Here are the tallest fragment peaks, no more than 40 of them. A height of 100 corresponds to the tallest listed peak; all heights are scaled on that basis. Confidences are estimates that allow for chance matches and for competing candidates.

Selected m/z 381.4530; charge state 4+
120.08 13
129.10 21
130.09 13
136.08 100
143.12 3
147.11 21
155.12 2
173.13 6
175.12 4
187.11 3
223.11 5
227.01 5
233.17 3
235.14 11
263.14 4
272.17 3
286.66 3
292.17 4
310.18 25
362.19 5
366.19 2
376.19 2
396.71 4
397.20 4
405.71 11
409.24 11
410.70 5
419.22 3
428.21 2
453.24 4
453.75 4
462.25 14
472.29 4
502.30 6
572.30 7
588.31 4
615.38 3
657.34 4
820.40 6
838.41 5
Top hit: SRKESYSIYVYK
Posterior probability: 99%
Modified residues: none | Monoisotopic mass: 1521.7827 Da | Precursor mass error: +0.1 ppm | Explained intensity: 67% | Bond coverage: 7 of 11 | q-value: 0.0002
Ion assignments:
120.08 13 n/a
129.10 21 y1-H2O
130.09 13 y1-NH3
136.08 100 Y immonium
143.12 3 n/a
147.11 21 y1
155.12 2 n/a
173.13 6 n/a
175.12 4 n/a
187.11 3 n/a
223.11 5 n/a
227.01 5 n/a
233.17 3 n/a
235.14 11 int. YV-CO
263.14 4 int. YV
272.17 3 n/a
286.66 3 y4++
292.17 4 y2-H2O
310.18 25 y2
362.19 5 n/a
366.19 2 n/a
376.19 2 b6++
396.71 4 n/a
397.20 4 n/a
405.71 11 n/a
409.24 11 y3
410.70 5 b7-H2O++
419.22 3 n/a
428.21 2 n/a
453.24 4 n/a
453.75 4 n/a
462.25 14 n/a
472.29 4 n/a
502.30 6 n/a
572.30 7 y4
588.31 4 b5
615.38 3 n/a
657.34 4 n/a
820.40 6 b7-H2O
838.41 5 b7

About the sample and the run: The sample analysed here came from Homo sapiens. Proteolysis: trypsin. Fragmentation was carried out by HCD, with Orbitrap Exploris 480 as the instrument.